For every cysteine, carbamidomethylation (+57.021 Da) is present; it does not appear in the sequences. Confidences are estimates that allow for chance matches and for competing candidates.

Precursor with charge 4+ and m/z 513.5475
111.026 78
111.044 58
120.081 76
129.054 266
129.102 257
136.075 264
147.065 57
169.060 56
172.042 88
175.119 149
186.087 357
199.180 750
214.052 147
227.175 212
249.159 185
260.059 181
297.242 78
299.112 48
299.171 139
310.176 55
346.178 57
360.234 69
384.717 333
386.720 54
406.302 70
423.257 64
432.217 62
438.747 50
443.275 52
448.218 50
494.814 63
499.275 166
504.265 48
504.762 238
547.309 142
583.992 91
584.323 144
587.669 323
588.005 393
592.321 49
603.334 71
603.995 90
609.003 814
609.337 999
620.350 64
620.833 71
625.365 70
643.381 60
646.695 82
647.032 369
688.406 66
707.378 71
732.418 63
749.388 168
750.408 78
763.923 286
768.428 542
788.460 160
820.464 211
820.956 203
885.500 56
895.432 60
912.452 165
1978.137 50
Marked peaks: y1 (175.119), y3 (360.234), y5 (620.350), y6 (707.378), y10^2+ (620.833), y13^2+ (763.923), y14^2+ (820.464), y14^3+ (547.309), y16^3+ (609.003), y17^3+ (646.695), b2 (227.175), y5-NH3 (603.334), y14-CH4SO^2+ (788.460), a2 (199.180), internal LGQ (299.171), imm. Y (136.075), y16^3+ 13C (609.337)
Best hit: LLGQLSAKKYLESLM[Oxidation]GKR
Assignment confidence: 0.99
Formula: C91H159N25O26S
Precursor mass error: +0.0 ppm
Bond coverage: 9 of 17
Source protein: VIP peptides (VIP, P01282)
Neutral mass: 2050.161 Da
Stretches of unproven order: G3-Q4, S6-K8, K9-E12, L14-M15, G16-K17

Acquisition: The biological material was derived from Homo sapiens. The digesting enzyme was trypsin. The technique used to fragment the peptides was HCD.